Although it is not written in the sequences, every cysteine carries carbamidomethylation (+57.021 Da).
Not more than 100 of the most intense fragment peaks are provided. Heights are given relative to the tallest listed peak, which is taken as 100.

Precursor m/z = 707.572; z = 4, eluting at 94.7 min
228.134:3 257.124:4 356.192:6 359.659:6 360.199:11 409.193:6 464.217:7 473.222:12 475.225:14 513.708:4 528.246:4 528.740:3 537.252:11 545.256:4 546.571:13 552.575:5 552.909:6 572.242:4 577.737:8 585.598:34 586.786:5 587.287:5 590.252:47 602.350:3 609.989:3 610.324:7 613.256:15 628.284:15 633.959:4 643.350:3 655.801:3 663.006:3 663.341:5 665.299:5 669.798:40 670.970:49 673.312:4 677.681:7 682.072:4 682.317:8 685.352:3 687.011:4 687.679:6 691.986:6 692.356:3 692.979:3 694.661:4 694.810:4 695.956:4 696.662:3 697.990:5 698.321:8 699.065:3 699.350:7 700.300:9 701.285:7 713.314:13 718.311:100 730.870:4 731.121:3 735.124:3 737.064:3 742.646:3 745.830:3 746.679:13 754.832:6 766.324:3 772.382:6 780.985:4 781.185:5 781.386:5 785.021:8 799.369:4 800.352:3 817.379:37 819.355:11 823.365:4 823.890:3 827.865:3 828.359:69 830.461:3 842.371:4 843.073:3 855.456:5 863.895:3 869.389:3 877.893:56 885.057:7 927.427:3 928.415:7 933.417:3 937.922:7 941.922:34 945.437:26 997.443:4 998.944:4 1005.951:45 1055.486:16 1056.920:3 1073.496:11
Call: HCAYEHDIQALSTQ(+0.98)VQQVQDDGQR, 0.98
Calculated mass: 2826.2627 Da
Matched intensity: 80%
Bond coverage: 16 of 23
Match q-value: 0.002
Protein: Spectrin beta chain (Sptbn2, Q68FG2)
Protein positions: 1842-1865
Species: Mus musculus
Order not shown by the fragments: C2-I8, T13-Q14
What each peak is:
360.199	y3
475.225	y4
590.252	y5
718.311	y6
359.659	y6++
817.379	y7
409.193	y7++
945.437	y8
473.222	y8++
1073.496	y9
537.252	y9++
586.786	y10++
673.312	y23++++
513.708	b8++
577.737	b9++
613.256	b10++
669.798	b11++
713.314	b12++
828.359	b14++
552.575	b14+++
877.893	b15++
585.598	b15+++
941.922	b16++
628.284	b16+++
1005.951	b17++
670.970	b17+++
1055.486	b18++
746.679	b19+++
785.021	b20+++
823.365	b21+++
842.371	b22+++
885.057	b23+++
572.242	y5-H2O
700.300	y6-H2O
701.285	y6-NH3
799.369	y7-H2O
800.352	y7-NH3
927.427	y8-H2O
928.415	y8-NH3
464.217	y8-H2O++
528.246	y9-H2O++
528.740	y9-NH3++
754.832	b13-H2O++
819.355	b14-H2O++
933.417	b16-NH3++
997.443	b17-NH3++
228.134	int VQ
257.124	int QQ
356.192	int VQQ
552.909	b14+++ 13C
587.287	y10++ 13C

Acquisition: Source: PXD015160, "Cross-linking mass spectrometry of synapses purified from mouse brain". The analysed material came from Mus musculus. Recorded for this sample: material: hippocampal synaptosomes; treatment: DSSO cross-linking. Proteins were proteolysed with trypsin. How were the spectra acquired? On LTQ Orbitrap, using CID.